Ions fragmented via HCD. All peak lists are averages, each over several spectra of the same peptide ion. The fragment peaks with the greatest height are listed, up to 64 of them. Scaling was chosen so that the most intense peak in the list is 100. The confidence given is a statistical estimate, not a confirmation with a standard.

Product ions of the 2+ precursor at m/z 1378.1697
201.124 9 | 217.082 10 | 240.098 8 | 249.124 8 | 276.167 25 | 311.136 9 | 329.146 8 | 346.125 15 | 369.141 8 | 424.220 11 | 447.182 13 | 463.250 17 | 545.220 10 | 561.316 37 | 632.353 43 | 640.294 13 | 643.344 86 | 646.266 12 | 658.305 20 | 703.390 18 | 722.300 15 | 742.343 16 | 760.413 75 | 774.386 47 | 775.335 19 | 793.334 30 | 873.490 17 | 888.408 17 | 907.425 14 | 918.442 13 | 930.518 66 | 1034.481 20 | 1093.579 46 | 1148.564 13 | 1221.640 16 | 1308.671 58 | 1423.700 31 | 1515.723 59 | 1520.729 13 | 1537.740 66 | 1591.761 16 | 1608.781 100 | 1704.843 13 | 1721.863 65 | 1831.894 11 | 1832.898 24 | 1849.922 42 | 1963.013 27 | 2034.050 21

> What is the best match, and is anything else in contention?
#1 FTSEEQALQLANDSQYGLGAAVWTR - 99%

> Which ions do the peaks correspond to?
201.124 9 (unassigned) | 217.082 10 (int(SE)) | 240.098 8 (unassigned) | 249.124 8 (b2) | 276.167 25 (y2) | 311.136 9 (int(EQA-H2O)) | 329.146 8 (int(EQA)) | 346.125 15 (int(SEE)) | 369.141 8 (unassigned) | 424.220 11 (unassigned) | 447.182 13 (unassigned) | 463.250 17 (unassigned) | 545.220 10 (unassigned) | 561.316 37 (y4) | 632.353 43 (y5) | 640.294 13 (unassigned) | 643.344 86 (unassigned) | 646.266 12 (unassigned) | 658.305 20 (unassigned) | 703.390 18 (y6) | 722.300 15 (b6) | 742.343 16 (unassigned) | 760.413 75 (y7) | 774.386 47 (unassigned) | 775.335 19 (unassigned) | 793.334 30 (b7) | 873.490 17 (y8) | 888.408 17 (b8-H2O) | 907.425 14 (unassigned) | 918.442 13 (unassigned) | 930.518 66 (y9) | 1034.481 20 (b9) | 1093.579 46 (y10) | 1148.564 13 (unassigned) | 1221.640 16 (y11) | 1308.671 58 (y12) | 1423.700 31 (y13) | 1515.723 59 (unassigned) | 1520.729 13 (y14-NH3) | 1537.740 66 (y14) | 1591.761 16 (y15-NH3) | 1608.781 100 (y15) | 1704.843 13 (y16-NH3) | 1721.863 65 (y16) | 1831.894 11 (unassigned) | 1832.898 24 (y17-NH3) | 1849.922 42 (y17) | 1963.013 27 (y18) | 2034.050 21 (y19)

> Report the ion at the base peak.
Ion: y15. m/z: 1608.781. Corresponds to the last 15 residues (ANDSQYGLGAAVWTR), charge 1+.